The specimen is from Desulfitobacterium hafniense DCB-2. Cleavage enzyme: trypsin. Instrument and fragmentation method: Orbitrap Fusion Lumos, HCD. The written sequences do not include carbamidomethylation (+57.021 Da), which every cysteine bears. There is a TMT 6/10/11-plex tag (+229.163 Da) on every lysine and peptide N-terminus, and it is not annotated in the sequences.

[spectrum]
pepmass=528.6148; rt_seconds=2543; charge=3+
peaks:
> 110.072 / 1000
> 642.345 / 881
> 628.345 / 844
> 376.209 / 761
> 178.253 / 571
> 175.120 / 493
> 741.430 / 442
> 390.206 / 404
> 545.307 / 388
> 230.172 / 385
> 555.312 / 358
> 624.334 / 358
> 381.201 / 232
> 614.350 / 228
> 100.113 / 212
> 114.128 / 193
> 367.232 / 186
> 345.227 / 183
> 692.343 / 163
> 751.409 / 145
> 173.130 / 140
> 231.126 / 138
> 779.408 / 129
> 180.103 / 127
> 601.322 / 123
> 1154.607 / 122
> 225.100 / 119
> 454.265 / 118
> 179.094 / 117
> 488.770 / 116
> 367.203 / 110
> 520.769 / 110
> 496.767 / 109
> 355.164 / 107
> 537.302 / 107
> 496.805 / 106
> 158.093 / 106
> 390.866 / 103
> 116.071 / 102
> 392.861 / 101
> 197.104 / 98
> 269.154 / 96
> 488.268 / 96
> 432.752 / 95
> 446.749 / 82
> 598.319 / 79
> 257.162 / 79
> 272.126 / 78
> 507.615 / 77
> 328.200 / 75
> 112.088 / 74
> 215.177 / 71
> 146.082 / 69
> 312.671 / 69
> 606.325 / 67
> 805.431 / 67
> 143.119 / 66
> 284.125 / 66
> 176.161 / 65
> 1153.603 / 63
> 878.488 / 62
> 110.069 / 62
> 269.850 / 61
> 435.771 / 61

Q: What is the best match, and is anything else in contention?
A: HSTSHLM[Oxidation]AEAVR, probability 0.99

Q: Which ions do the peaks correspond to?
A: 110.072 -> imm(H) | 112.088 -> imm(R-NH3) | 158.093 -> y1-NH3 | 175.120 -> y1 | 197.104 -> internal-SH-CO | 225.100 -> internal-SH | 230.172 -> whole tag | 257.162 -> y2-NH3 | 269.154 -> b3-H2O 2+ | 272.126 -> internal-AEA | 312.671 -> b4-H2O 2+ | 328.200 -> y3-NH3 | 345.227 -> y3 | 367.232 -> b1 | 381.201 -> b5-H2O 2+ | 390.206 -> b5 2+ | 446.749 -> b6 2+ | 454.265 -> b2 | 537.302 -> b3-H2O | 545.307 -> y5 | 555.312 -> b3 | 614.350 -> a4 | 624.334 -> b4-H2O | 628.345 -> y6-CH4SO | 642.345 -> b4 | 692.343 -> y6 | 741.430 -> y7-CH4SO | 751.409 -> a5 | 779.408 -> b5 | 805.431 -> y7 | 878.488 -> y8-CH4SO | 1153.603 -> y11-CH4SO

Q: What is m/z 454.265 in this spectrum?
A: m/z 454.265 is identified as b2, representing the first 2 residues (HS), charge 1+.